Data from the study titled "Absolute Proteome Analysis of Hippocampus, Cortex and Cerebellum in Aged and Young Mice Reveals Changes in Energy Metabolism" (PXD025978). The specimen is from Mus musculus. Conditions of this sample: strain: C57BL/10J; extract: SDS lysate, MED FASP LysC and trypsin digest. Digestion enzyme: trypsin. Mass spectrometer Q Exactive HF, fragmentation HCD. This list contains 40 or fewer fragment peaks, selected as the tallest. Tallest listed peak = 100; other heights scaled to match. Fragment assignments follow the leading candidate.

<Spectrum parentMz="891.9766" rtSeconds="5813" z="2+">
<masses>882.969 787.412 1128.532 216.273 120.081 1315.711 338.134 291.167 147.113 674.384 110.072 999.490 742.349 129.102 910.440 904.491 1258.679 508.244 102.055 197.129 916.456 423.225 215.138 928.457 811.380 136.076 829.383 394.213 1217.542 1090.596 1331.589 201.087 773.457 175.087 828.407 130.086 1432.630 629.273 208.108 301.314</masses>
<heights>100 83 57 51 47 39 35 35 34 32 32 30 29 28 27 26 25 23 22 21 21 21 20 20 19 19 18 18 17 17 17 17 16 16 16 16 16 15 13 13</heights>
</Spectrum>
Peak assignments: immonium E = 102.055; y_1-18 = 129.102; y_1-17 = 130.086; y_1 = 147.113; b_2-18 = 208.108; y_3 = 291.167; b_3-17 = 338.134; b_5-17 = 508.244; y_7 = 674.384; y_8 = 773.457; precursor-18^2 = 882.969; y_9 = 904.491; y_11 = 1090.596; y_13 = 1258.679; y_14 = 1315.711
Top candidate: QPEIGPASVMVGNLVSGK
Estimated confidence: 0.90
Close rivals: n/a
Molecular formula: C77H131N21O25S
Matched intensity: 41%
Bond coverage: 8 of 17
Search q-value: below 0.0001
Order not shown by the fragments: Q1-I4, P6-A7, S8-V9, G12-V15, S16-G17